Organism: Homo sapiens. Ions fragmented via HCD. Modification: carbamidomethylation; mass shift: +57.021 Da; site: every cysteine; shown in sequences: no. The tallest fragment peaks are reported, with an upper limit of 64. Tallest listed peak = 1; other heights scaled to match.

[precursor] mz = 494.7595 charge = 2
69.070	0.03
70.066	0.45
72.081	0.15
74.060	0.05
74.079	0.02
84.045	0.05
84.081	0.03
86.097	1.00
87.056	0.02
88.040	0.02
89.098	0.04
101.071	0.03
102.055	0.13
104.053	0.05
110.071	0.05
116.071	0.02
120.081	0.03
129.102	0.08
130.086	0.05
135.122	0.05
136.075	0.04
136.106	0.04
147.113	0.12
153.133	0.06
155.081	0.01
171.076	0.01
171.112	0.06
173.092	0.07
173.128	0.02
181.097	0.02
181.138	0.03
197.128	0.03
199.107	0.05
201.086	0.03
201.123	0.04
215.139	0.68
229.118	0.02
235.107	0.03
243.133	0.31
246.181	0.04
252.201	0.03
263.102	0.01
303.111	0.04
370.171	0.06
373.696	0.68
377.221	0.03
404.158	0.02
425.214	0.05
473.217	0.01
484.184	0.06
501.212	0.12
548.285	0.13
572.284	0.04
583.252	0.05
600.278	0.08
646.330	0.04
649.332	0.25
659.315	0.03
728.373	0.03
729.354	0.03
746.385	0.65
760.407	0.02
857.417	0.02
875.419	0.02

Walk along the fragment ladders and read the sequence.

Neutral mass 987.504 Da (precursor m/z 494.7595, 2+).

With water plus a proton (19.018) as the starting point, the y ladder from the C-terminus reads:
y1 147.113: +128.095 = K
y2 246.181: +99.068 = V
y3 377.221: +131.040 = M
y5 548.285: +171.064 = a gap (could be G + N, in either order)
y6 649.332: +101.047 = T
y7 746.385: +97.053 = P
y8 875.419: +129.034 = E
Beyond the last y ion, up to the whole peptide (MH+): 113.09 = L/I

These singly charged ions give only part of the sequence: LEPT{171.064}MVK. L = Leu or Ile.

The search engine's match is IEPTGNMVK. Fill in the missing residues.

GN weighs 171.064, for the gap of 171.064.
The peptide's calculated mass is 987.506 Da.

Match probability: 0.99
Annotated peaks: imm P (70.066), imm V (72.081), imm T (74.060), imm E-H2O (84.045), imm K-NH3 (84.081), imm L/I (86.097), imm N (87.056), imm E (102.055), imm M (104.053), y1-H2O (129.102), y1-NH3 (130.086), y1 (147.113), PT-CO internal (171.112), PT-H2O internal (181.097), PT internal (199.107), a2 (215.139), b2 (243.133), y2 (246.181), GNM internal (303.111), PTGN internal (370.171), y7++ (373.696), y3 (377.221), TGNM internal (404.158), PTGNM internal (501.212), y5 (548.285), PTGNMV internal (600.278), y6 (649.332), y7-H2O (728.373), y7-NH3 (729.354), y7 (746.385), y8-H2O (857.417), y8 (875.419)